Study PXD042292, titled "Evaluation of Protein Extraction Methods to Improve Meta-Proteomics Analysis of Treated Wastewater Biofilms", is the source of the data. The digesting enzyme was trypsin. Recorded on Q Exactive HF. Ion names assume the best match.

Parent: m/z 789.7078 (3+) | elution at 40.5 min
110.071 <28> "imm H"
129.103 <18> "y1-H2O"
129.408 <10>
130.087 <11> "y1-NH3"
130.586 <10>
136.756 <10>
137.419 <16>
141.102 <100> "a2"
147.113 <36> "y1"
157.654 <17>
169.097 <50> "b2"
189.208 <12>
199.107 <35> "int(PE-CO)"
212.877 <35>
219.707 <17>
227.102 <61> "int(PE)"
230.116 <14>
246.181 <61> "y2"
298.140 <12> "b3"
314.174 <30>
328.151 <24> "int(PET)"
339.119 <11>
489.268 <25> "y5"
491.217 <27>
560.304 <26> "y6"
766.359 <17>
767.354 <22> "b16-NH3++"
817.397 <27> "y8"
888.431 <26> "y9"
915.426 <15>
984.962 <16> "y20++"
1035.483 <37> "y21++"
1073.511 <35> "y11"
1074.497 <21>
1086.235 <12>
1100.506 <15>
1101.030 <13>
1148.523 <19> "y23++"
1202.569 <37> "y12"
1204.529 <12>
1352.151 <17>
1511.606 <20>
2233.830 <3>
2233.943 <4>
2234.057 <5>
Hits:
1. APETGATTGEHLENAAEQAGADVK [99%]
PTMs: none
Formula: C97H155N29O40
Bonds covered: 12 of 23
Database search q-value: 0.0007
Residues whose order the peaks leave open: G5-L12, N14-A15, E17-Q18, G20-D22